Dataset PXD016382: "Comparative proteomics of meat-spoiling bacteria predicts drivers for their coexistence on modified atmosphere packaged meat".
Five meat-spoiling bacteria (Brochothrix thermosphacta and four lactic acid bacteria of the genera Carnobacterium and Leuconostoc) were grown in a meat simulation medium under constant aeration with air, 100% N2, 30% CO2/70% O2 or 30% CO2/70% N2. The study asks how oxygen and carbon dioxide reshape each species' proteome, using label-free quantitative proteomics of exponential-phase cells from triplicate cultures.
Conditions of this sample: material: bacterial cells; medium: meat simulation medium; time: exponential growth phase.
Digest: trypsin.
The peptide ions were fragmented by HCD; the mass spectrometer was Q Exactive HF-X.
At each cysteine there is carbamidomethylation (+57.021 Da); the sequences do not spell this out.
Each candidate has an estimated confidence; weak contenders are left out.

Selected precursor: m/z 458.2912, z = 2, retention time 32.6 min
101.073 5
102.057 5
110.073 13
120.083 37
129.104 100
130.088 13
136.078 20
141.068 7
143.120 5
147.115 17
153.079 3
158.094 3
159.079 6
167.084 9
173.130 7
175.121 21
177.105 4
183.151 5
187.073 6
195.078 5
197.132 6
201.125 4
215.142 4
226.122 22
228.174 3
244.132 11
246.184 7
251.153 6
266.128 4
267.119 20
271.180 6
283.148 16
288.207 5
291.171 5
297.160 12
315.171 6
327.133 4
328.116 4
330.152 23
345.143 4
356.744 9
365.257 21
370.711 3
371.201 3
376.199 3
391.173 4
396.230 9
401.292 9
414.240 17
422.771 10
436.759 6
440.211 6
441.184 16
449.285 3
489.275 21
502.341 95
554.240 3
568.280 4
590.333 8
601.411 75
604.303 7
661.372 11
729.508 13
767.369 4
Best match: ADKVTILR
Match probability: 0.99
Could also be: none close
Explained intensity: 40%; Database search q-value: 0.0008; From protein: Tyrosine decarboxylase (tdc, A0AAW8R8H0); Protein's organism: Carnobacterium divergens; Stretches of unproven order: none
Peak identities: 158.094 = y1-NH3, 159.079 = a2, 175.121 = y1, 187.073 = b2, 271.180 = y2-NH3, 288.207 = y2, 297.160 = b3-H2O, 315.171 = b3, 356.744 = y6-NH3²⁺, 365.257 = y6²⁺, 396.230 = b4-H2O, 401.292 = y3, 414.240 = b4, 422.771 = y7²⁺, 449.285 = parent-H2O²⁺, 502.341 = y4, 601.411 = y5, 729.508 = y6
Likely co-fragmented peptide: FYDPTSGK [z=2] - 147.115 = y1, 291.171 = y3, 489.275 = y5, 604.303 = y6, 767.369 = y7